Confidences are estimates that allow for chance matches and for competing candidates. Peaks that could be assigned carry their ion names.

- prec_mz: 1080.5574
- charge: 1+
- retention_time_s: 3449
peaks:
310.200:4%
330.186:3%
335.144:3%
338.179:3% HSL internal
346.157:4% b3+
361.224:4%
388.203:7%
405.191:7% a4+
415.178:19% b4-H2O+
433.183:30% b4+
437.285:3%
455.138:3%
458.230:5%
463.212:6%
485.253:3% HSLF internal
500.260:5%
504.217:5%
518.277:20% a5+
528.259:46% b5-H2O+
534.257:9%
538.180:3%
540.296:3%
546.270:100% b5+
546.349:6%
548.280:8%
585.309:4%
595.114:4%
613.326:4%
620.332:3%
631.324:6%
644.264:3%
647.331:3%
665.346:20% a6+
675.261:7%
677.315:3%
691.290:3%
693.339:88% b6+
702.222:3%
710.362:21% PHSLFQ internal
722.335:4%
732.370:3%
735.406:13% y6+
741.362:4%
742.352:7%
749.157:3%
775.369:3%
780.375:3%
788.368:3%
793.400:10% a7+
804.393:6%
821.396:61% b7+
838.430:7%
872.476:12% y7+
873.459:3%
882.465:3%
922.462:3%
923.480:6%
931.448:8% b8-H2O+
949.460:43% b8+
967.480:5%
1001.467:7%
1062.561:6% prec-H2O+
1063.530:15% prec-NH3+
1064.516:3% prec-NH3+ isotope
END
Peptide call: [-17.0265]-QPHSLFQQL 0.99
Precursor mass error: +9.4 ppm; Intensity explained: 74%; Neutral mass: 1079.550 Da

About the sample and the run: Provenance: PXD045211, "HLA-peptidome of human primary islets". Source species: Homo sapiens. The samples were not digested with a protease. Acquired on timsTOF SCP.